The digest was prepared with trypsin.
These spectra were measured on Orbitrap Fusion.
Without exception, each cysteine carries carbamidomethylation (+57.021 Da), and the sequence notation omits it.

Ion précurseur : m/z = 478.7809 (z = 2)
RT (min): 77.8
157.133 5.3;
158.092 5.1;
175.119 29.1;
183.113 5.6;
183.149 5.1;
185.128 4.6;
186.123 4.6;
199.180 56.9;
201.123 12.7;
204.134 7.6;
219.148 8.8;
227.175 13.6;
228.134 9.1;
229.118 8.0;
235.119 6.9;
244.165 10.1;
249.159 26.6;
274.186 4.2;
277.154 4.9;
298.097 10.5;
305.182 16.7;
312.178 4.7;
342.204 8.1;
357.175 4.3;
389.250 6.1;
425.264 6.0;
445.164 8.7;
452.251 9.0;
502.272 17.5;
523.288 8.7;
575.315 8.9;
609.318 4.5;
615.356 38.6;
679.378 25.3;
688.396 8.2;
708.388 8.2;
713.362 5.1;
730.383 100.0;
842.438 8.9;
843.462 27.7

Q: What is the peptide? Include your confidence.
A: LLDLNNVR 0.99

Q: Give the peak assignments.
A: 175.119 = y1 +R, 274.186 = y2 +V, 502.272 = y4 +NN, 615.356 = y5 +L, 730.383 = y6 +D, 843.462 = y7 +L, 227.175 = b2 +LL, 342.204 = b3 +D, 158.092 = y1-NH3, 713.362 = y6-NH3, 199.180 = a2, 201.123 = int. LD-CO, 228.134 = int. LN, 229.118 = int. LD
Probable co-eluting peptide: IYGVAFTGK, 2+, precursor 478.27. Ions: 204.134 = y2, 277.154 = b2, 305.182 = y3, 452.251 = y4, 523.288 = y5, 679.378 = y7, 842.438 = y8